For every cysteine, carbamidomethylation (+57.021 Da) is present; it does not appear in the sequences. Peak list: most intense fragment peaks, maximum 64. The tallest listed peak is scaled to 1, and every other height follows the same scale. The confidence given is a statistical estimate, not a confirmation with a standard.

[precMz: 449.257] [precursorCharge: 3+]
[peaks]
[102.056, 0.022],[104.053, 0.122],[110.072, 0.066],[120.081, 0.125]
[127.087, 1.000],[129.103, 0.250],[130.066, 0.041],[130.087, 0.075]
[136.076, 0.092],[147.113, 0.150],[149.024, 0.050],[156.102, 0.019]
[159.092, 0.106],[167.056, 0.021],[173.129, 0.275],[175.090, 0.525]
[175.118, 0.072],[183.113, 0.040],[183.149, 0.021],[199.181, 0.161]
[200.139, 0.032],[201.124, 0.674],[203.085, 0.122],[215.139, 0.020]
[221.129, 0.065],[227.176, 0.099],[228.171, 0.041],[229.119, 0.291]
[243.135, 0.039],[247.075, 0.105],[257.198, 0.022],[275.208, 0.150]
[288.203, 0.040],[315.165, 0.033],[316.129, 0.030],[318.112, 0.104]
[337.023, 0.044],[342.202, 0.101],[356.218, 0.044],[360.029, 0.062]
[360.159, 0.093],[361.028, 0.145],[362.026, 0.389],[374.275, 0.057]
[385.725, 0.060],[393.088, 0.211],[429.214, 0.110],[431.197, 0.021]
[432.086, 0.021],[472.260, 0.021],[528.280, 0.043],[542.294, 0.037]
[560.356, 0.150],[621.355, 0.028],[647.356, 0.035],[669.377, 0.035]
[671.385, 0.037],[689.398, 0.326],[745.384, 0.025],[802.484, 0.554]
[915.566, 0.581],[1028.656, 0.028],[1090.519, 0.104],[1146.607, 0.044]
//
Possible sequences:
1. AMDIIIEWVKK (99%)
Monoisotopic mass: 1344.7475 Da
Share of listed intensity explained: 45%
From protein: Peptidase M20/M25/M40, putative (Tb06.28F21.350, Q581E8)
Protein positions: 50-60
What each peak is:
147.113,y1 +K
275.208,y2 +K
374.275,y3 +V
560.356,y4 +W
689.398,y5 +E
802.484,y6 +I
915.566,y7 +I
1028.656,y8 +I
203.085,b2 +AM
318.112,b3 +D
431.197,b4 +I
129.103,y1-H2O
130.087,y1-NH3
257.198,y2-H2O
671.385,y5-H2O
175.090,a2
342.202,DII internal
356.218,IIE internal
360.159,MDI internal
429.214,IEW internal
528.280,IEWV internal
542.294,IIEW internal
102.056,Imm-E
104.053,Imm-M
159.092,Imm-W

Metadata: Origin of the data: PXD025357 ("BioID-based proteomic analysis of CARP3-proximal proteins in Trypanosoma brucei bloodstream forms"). Taxonomy: Trypanosoma brucei. Recorded for this sample: material: cells; time: bloodstream form. The peptides result from digestion with trypsin. The mass spectrometer was Q Exactive. Fragment peaks have been charge-reduced to 1+ wherever their charge could be determined.